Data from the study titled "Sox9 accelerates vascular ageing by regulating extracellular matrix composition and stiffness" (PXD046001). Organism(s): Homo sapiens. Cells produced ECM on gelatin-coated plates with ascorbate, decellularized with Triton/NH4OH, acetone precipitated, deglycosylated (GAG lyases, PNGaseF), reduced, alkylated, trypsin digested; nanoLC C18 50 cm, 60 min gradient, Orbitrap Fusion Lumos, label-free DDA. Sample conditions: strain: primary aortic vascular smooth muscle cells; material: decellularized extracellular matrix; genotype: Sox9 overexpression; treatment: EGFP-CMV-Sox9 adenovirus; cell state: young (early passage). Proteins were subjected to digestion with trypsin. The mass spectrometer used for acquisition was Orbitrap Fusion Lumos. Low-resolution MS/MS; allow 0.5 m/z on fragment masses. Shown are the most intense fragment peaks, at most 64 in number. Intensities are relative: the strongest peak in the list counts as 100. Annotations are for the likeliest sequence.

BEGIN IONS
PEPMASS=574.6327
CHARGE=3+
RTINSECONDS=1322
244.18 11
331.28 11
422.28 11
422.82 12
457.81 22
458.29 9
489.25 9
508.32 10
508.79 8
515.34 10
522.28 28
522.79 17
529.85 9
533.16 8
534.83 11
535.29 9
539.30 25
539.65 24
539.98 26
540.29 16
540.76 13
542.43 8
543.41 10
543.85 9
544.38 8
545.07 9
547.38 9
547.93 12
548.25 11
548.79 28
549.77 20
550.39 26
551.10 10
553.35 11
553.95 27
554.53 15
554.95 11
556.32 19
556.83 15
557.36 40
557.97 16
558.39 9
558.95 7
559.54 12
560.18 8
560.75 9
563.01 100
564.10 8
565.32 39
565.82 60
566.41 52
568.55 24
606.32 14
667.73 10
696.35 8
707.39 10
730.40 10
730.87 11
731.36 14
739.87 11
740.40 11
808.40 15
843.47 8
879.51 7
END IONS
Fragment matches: 244.18 y2 or b2; 331.28 y3; 422.28 b8^2+; 457.81 b9^2+; 508.32 b10^2+; 535.29 y5; 606.32 y6; 696.35 b14^2+; 707.39 y7; 730.40 b7; 739.87 b15^2+ or y15^2+; 808.40 y8; 843.47 b8; 879.51 y9
Potential peptides:
- RSQTVSAIATTAM[+15.9949]GSPK, very strong
Molecular formula: C70H124N22O26S
Monoisotopic mass: 1720.8778 Da
Intensity explained: 15%
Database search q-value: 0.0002
Source protein: Tenascin (TNC, P24821)
Residues: 1698-1714
Species: Homo sapiens
Residues the ladder does not order: R1-A7, M13-G14, S15-K17